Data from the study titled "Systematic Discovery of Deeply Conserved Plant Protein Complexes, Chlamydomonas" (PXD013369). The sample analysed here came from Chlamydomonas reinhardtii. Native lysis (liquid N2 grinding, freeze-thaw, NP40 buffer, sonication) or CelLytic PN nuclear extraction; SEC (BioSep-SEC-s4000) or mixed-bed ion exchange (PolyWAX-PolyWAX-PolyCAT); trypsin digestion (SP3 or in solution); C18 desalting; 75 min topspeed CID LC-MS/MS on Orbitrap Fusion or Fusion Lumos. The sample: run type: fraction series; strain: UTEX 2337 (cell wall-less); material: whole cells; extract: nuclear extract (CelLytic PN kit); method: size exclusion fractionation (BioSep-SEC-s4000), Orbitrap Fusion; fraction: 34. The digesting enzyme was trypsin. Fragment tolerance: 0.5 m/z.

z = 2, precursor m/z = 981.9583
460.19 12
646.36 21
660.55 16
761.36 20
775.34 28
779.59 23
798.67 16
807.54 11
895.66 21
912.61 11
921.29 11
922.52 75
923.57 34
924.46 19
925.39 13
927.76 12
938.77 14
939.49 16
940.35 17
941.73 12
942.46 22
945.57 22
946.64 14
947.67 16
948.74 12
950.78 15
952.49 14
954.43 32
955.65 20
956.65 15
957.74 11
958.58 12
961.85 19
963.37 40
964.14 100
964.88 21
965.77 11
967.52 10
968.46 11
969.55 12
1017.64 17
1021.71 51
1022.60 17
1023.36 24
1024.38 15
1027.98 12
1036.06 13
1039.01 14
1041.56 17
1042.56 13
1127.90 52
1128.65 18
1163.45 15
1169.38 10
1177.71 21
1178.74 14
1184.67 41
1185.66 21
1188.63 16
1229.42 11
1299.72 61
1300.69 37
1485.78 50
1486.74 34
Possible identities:
1) EGYQWDYVFDWTILK | 0.99
Mods: none; Chemical formula: C96H127N19O26; Theoretical neutral mass: 1961.9200 Da; Matched intensity: 42%; Bonds covered: 8 of 14; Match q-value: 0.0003; Residues the ladder does not order: E1-Y3, W11-K15
Peak assignments: 460.19 (b_4-H2O+), 646.36 (b_5-H2O+), 660.55 (y_5+), 761.36 (b_6-H2O+), 775.34 (y_6+), 807.54 (y_12++), 922.52 (y_7+), 923.57 (y_7+ 13C), 942.46 (b_7+), 1021.71 (y_8+), 1022.60 (y_8+ 13C), 1041.56 (b_8+), 1042.56 (b_8+ 13C), 1184.67 (y_9+), 1185.66 (y_9+ 13C), 1188.63 (b_9+), 1299.72 (y_10+), 1300.69 (y_10+ 13C), 1485.78 (y_11+), 1486.74 (y_11+ 13C)